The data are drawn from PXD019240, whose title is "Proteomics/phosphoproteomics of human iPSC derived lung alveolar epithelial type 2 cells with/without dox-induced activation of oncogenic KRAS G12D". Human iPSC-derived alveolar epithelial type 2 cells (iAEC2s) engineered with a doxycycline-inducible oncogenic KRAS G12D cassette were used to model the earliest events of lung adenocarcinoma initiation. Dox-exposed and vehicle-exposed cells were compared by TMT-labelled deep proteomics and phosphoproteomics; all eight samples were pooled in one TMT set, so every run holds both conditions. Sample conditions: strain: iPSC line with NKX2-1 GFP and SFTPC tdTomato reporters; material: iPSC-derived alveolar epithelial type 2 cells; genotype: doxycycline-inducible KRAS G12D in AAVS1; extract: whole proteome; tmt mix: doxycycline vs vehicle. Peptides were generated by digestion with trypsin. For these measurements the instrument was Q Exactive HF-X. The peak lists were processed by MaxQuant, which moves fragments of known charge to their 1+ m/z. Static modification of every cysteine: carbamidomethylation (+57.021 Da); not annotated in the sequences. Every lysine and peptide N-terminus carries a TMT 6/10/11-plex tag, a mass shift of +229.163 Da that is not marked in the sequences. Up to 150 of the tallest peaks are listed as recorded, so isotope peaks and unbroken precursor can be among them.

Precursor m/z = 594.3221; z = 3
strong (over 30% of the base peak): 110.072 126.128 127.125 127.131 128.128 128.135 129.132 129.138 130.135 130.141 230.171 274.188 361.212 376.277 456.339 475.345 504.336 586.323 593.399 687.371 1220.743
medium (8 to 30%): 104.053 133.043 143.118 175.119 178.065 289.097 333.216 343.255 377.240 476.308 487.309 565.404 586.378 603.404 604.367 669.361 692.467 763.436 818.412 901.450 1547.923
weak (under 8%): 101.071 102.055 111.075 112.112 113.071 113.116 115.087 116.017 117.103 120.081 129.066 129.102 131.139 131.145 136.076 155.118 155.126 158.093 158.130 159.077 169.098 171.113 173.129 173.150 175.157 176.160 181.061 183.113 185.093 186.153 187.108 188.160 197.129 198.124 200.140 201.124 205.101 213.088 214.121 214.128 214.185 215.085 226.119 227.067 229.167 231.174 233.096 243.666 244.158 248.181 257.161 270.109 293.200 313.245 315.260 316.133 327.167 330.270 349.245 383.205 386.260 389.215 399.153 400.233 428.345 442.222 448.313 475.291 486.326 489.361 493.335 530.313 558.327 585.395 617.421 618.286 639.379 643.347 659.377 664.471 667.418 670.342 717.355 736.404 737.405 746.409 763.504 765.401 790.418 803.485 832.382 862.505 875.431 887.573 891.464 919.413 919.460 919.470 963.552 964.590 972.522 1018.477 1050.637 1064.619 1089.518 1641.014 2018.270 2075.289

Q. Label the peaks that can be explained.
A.
y1	376.277
y2	475.345
y3	603.404
y4	763.436
y5	862.505
y6	963.552
b1	361.212
b3	586.323
b4	687.371
b5	818.412
b6	919.460
y3-H2O	585.395
y3-NH3	586.378
y4-NH3	746.409
b4-H2O	669.361
b4-NH3	670.342
b6-H2O	901.450
a1	333.216
a3	558.327
a4	659.377
a5	790.418
a6	891.464
internal-PQT	327.167
immonium Q	101.071
immonium M	104.053
immonium C(cam)	133.043
tag ion	230.171
reporter	126.128
reporter	127.125
reporter	127.131
reporter	128.128
reporter	128.135
reporter	129.132
reporter	129.138
reporter	130.135
reporter	130.141
reporter	131.139
reporter	131.145
tag ion isotope	231.174

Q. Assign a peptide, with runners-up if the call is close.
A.
#1 MPQTMTVCQVK 99%

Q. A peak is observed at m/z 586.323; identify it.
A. The peak at m/z 586.323 is b3: the first 3 residues (MPQ), charge 1+.

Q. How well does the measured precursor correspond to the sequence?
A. Calculation gives m/z 594.3223, hence an error of -0.4 ppm.

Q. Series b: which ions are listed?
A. b1, b3, b4, b5 and b6.

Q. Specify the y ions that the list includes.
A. y1, y2, y3, y4, y5 and y6.